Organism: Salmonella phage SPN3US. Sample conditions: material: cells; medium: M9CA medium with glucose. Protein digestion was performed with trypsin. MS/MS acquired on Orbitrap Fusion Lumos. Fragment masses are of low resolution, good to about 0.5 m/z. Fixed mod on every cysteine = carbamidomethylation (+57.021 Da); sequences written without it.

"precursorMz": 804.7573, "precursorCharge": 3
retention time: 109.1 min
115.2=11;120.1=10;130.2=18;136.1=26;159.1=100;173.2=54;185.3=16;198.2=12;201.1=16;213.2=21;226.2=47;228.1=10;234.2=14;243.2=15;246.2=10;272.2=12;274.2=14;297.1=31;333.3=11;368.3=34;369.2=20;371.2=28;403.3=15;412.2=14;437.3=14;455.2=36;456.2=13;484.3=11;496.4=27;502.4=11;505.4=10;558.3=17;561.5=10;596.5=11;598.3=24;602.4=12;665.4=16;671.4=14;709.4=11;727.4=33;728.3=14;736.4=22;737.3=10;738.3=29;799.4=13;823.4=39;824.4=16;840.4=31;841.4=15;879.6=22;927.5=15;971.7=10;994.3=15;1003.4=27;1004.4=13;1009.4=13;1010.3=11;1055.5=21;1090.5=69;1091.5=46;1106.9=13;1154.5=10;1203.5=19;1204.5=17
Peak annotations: 136.1 = immonium Y | 159.1 = immonium W | 173.2 = a(2) | 201.1 = b(2) | 234.2 = y(2) | 371.2 = y(3) | 484.3 = y(4) | 502.4 = y(8)^2 | 596.5 = b(12)-H2O^2 | 598.3 = y(5) | 602.4 = y(10)^2 | 709.4 = y(6)-H2O | 727.4 = y(6) | 728.3 = y(6) iso1 | 823.4 = y(7)-NH3 | 824.4 = y(7)-NH3 iso1 | 840.4 = y(7) | 841.4 = y(7) iso1 | 879.6 = y(15)^2 | 1003.4 = y(8) | 1004.4 = y(8) iso1 | 1090.5 = y(9) | 1091.5 = y(9) iso1 | 1106.9 = y(20)^2 | 1203.5 = y(10) | 1204.5 = y(10) iso1
Peptide matches:
- SIPQAASPLASWLSYLENLHSK, probability 0.99
Modifications: none
Theoretical neutral mass: 2411.2485 Da
Mass error: +0.6 ppm
Explained intensity: 52%
Bonds covered: 11 of 21
Neutral mass: 2411.250 Da
Order taken from the database: S1-I2, P3-S7, P8-W12, S21-K22